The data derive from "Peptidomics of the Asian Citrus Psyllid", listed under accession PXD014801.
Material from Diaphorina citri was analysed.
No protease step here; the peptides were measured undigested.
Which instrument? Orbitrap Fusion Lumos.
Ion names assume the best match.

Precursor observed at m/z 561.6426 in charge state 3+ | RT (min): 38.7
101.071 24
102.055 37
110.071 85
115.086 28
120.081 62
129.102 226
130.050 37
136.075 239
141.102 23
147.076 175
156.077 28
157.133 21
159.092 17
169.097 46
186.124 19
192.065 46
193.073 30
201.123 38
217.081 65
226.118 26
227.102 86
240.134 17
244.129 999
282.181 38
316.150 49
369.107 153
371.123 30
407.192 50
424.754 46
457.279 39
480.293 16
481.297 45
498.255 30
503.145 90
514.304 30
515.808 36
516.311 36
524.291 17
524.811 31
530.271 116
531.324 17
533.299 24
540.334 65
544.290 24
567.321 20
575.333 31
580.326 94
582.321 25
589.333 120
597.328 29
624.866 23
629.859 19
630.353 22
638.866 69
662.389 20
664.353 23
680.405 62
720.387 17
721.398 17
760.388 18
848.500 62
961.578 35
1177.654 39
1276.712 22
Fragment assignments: 101.071 -> Q immonium; 102.055 -> E immonium; 110.071 -> H immonium; 130.050 -> y1-NH3; 136.075 -> Y immonium; 141.102 -> int. PA-CO; 147.076 -> y1; 169.097 -> int. PA; 201.123 -> int. LS; 217.081 -> int. SE; 226.118 -> y2-H2O; 227.102 -> y2-NH3; 244.129 -> y2; 282.181 -> int. LPA; 316.150 -> int. SEV; 407.192 -> y3; 424.754 -> b8(2+); 480.293 -> b4; 481.297 -> b9(2+); 498.255 -> int. PAISE; 515.808 -> b10-H2O(2+); 516.311 -> b10-H2O(2+) iso1; 524.811 -> b10(2+); 567.321 -> b5; 580.326 -> b11-H2O(2+); 589.333 -> b11(2+); 629.859 -> b12-H2O(2+); 630.353 -> b12-NH3(2+); 638.866 -> b12(2+); 662.389 -> b6-H2O; 680.405 -> b6; 720.387 -> b13(2+); 848.500 -> b8; 961.578 -> b9; 1177.654 -> b11; 1276.712 -> b12
Peptide candidates:
1) TKHLSLPAISEVYPQ: 99%
Modifications: none | Monoisotopic mass: 1681.9039 Da | Share of listed intensity explained: 69% | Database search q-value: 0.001 | Protein match: Allergen Cr-PI (LOC103514781, A0A1S4EI64) | Location: 154-168 | Taxon: Diaphorina citri | Residues whose order the peaks leave open: T1-L4, P7-A8